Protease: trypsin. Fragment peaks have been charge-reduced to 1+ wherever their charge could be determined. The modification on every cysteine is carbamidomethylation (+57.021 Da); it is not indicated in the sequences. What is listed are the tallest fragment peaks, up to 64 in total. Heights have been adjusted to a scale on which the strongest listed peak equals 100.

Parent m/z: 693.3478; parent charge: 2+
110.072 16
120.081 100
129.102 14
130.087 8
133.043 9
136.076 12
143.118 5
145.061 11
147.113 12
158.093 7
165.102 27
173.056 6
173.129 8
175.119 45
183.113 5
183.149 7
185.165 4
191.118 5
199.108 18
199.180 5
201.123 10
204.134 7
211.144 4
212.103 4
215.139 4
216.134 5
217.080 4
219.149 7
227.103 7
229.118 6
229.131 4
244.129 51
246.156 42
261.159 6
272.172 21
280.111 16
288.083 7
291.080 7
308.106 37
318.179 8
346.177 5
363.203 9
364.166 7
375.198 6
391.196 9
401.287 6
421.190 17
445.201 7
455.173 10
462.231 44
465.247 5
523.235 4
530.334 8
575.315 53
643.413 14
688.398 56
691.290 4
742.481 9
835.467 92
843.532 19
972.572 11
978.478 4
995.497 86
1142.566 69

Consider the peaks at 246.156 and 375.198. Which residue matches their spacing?
Observed 129.042, residue mass 129.043, matched to glutamate (E).

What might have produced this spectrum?
SGVFCFLISEAR
Probability: 99%
Lower-ranked matches: none close

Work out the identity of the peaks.
| m/z | ion |
|---|---|
| 120.081 | immonium F |
| 835.467 | y7 |
| 995.497 | y8 |
| 1142.566 | y9 |
| 688.398 | y6 |
| 575.315 | y5 |
| 244.129 | b3 |
| 175.119 | y1 |
| 462.231 | y4 |
| 246.156 | y2 |
| 308.106 | int FC |
| 421.190 | int CFL |
| 280.111 | int FC-28 |
| 145.061 | b2 |
| 455.173 | int FCF |
| 201.123 | int IS |
| 363.203 | a4 |
| 391.196 | b4 |
| 133.043 | immonium C(cam) |
| 173.129 | int IS-28 |
| 158.093 | y1-17 |
| 445.201 | y4-17 |
| 261.159 | int FL |
| 375.198 | y3 |
| 216.134 | a3 |
| 183.113 | int IS-18 |
| 217.080 | int SE |
| 978.478 | y8-17 |
| 229.131 | y2-17 |

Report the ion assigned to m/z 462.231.
m/z: 462.231 | Ion: y4 | Description: the last 4 residues (SEAR), charge 1+

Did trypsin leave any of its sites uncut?
No, none.

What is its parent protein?
SH2B adapter protein 1 (LOC118274749, A0A9R0DCU2, Spodoptera frugiperda), residues 202 to 213; the same sequence is also encoded elsewhere (other genes: 2).